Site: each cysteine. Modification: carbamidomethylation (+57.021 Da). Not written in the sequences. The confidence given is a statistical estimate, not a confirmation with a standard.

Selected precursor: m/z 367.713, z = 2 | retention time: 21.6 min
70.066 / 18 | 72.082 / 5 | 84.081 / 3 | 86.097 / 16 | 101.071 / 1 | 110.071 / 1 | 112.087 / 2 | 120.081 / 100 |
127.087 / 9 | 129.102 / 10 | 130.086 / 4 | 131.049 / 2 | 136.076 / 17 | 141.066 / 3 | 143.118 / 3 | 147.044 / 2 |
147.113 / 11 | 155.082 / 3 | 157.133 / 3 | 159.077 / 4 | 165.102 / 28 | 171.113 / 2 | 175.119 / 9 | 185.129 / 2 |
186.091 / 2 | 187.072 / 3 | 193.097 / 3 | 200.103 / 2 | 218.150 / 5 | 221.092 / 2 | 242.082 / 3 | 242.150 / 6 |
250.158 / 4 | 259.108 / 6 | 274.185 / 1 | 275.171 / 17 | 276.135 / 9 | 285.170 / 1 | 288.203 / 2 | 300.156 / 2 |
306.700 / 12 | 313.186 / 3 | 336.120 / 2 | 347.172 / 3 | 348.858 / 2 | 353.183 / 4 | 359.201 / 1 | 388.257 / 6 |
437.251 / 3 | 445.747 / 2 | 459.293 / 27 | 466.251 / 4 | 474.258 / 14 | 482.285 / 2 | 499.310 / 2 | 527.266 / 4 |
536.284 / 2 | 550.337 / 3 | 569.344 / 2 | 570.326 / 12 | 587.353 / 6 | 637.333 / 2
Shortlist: {"FQAIGAK": "99%"}
PTMs: none | Calculated monoisotopic mass: 733.4123 Da | Intensity explained: 58% | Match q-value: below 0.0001
Peak identities:
- y1, 147.113
- y2, 218.150
- y3, 275.171
- y4, 388.257
- y5, 459.293
- y6, 587.353
- b2, 276.135
- b3, 347.172
- y1-H2O, 129.102
- y1-NH3, 130.086
- y6-NH3, 570.326
- b2-NH3, 259.108
- parent-NH3^2, 359.201
- IG-CO internal, 143.118
- AI-CO internal, 157.133
- IG internal, 171.113
- AI internal, 185.129
- QA internal, 200.103
- AIG internal, 242.150
- QAI internal, 313.186
- immonium K-NH3, 84.081
- immonium L/I, 86.097
- immonium Q, 101.071
- immonium F, 120.081

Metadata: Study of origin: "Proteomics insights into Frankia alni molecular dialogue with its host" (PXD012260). Organism(s): Frankia alni ACN14a. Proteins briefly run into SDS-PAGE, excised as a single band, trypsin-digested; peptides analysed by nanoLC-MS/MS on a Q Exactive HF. The digestion used trypsin.